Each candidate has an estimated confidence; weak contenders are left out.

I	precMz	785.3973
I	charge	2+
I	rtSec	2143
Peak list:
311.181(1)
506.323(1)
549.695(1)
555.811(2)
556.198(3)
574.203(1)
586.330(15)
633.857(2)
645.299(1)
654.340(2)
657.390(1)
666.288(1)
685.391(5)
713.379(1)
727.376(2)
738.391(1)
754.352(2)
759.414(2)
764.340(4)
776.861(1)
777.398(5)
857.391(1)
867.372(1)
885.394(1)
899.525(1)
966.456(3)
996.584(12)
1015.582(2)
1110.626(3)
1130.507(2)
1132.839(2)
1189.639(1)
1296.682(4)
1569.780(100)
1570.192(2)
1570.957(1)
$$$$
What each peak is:
  586.330 y5+
  685.391 y6+ +V
  899.525 y8+ +LT
  996.584 y9+ +P
  1110.626 y10+ +N
  555.811 y10++
  1296.682 y12+ +GE
  713.379 y13++ +E
  574.203 b6+
  885.394 b9+ +PLT
  556.198 b6-H2O+
  867.372 b9-H2O+
  966.456 b10-H2O+
  857.391 a9+
  1569.780 precursor+
  311.181 internal-PGR
Leading candidate: GSEGENPLTVPGREK 99%
Modifications: none | Elemental formula: C65H108N20O25 | Theoretical neutral mass: 1568.7794 Da | Intensity explained: 82% | Bond coverage: 7 of 14 | From protein: Rab11 family-interacting protein 1 (RAB11FIP1, Q6WKZ4) | Taxon: Homo sapiens | Precursor neutral mass: 1568.780 Da

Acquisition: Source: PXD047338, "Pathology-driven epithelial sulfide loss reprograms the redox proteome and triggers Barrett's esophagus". The specimen is from Homo sapiens. Sample conditions: material: esophageal biopsy. Enzyme used for proteolysis: trypsin. The instrument used was timsTOF Pro 2.